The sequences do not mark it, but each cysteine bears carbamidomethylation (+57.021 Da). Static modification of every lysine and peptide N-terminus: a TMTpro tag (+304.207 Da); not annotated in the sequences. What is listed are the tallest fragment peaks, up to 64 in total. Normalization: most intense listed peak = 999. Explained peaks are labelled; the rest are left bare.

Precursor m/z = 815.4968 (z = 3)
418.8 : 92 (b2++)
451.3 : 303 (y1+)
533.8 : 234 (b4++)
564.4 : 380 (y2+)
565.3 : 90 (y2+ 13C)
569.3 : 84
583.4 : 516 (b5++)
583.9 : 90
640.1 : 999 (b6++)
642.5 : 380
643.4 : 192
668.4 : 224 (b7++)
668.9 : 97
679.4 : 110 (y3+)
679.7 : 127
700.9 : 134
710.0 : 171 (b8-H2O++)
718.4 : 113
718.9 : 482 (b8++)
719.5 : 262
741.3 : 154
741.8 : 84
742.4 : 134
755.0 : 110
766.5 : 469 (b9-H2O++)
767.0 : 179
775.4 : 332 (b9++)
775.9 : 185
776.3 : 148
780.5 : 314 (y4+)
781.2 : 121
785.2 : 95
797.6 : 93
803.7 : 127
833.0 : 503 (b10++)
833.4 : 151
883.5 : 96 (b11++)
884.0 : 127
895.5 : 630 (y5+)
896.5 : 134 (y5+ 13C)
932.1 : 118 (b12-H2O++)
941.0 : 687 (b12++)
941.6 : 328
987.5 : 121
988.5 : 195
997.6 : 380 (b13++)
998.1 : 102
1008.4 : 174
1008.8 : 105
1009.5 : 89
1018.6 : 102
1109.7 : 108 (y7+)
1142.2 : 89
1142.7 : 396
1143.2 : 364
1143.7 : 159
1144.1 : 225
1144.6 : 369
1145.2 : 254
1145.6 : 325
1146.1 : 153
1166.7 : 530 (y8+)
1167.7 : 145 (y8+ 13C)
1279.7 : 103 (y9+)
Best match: KVTEVLGTLDTDLK, probability 99%
Mods: only the fixed ones
Calculated mass: 2443.4719 Da
Mass error: -1.4 ppm
Explained intensity: 55%
Bonds covered: 11 of 13
From protein: Heparin binding hemagglutinin HbhA (KY5_3754c, A0A291QAW6)
Cleavage: one end was not made by the enzyme

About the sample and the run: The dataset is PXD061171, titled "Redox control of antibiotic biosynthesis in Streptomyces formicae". Species of origin: Streptomyces formicae. Sample conditions: material: whole-cell biomass; medium: SFM agar; time: 5 days growth. Protease: trypsin. Spectra were recorded on Orbitrap Eclipse using CID fragmentation. MS2 resolution: low (0.5 m/z tolerance).